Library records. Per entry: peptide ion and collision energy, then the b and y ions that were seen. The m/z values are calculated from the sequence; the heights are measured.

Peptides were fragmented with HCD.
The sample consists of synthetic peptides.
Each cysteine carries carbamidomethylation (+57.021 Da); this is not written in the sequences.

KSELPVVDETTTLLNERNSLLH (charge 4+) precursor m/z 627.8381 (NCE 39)
picco 1309.722: 2 "y_11+"
picco 1208.675: 3 "y_10+"
picco 1095.591: 8 "y_9+"
picco 997.520: 2 "b_9+"
picco 982.506: 7 "y_8+"
picco 878.447: 1 "y_15++"
picco 868.464: 9 "y_7+"
picco 756.412: 3 "y_13++"
picco 753.451: 5 "b_7+"
picco 739.421: 3 "y_6+"
picco 705.889: 5 "y_12++"
picco 655.365: 12 "y_11++"
picco 654.382: 34 "b_6+"
picco 604.841: 4 "y_10++"
picco 555.314: 10 "b_5+"
picco 548.299: 5 "y_9++"
picco 491.757: 2 "y_8++"
picco 458.261: 31 "b_4+"
picco 382.245: 1 "y_3+"
picco 345.177: 2 "b_3+"
picco 278.160: 3 "b_5++"
picco 269.161: 15 "y_2+"
picco 216.134: 2 "b_2+"
picco 156.077: 100 "y_1+"

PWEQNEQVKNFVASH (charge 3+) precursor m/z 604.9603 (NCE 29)
picco 1272.633: 2 "y_11+"
picco 1029.548: 2 "y_9+"
picco 1011.453: 9 "b_8+"
picco 912.385: 9 "b_7+"
picco 901.489: 7 "y_8+"
picco 858.410: 40 "y_14++"
picco 802.421: 16 "y_7+"
picco 784.326: 9 "b_6+"
picco 765.371: 58 "y_13++"
picco 700.849: 21 "y_12++"
picco 674.326: 26 "y_6+"
picco 655.283: 7 "b_5+"
picco 636.820: 9 "y_11++"
picco 627.299: 7 "b_10++"
picco 579.799: 2 "y_10++"
picco 560.283: 14 "y_5+"
picco 541.241: 9 "b_4+"
picco 515.277: 2 "y_9++"
picco 451.248: 5 "y_8++"
picco 413.214: 7 "y_4+"
picco 413.182: 12 "b_3+"
picco 401.714: 9 "y_7++"
picco 314.146: 33 "y_3+"
picco 284.139: 53 "b_2+"
picco 243.109: 47 "y_2+"
picco 156.077: 100 "y_1+"

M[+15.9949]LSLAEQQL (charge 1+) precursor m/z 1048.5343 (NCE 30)
picco 917.440: 6 "b_8+"
picco 789.381: 11 "b_7+"
picco 788.415: 3 "y_7+"
picco 701.383: 5 "y_6+"
picco 661.323: 21 "b_6+"
picco 588.299: 6 "y_5+"
picco 532.280: 39 "b_5+"
picco 517.262: 5 "y_4+"
picco 461.243: 17 "b_4+"
picco 388.219: 16 "y_3+"
picco 348.159: 44 "b_3+"
picco 261.127: 100 "b_2+"
picco 260.160: 26 "y_2+"
picco 132.102: 3 "y_1+"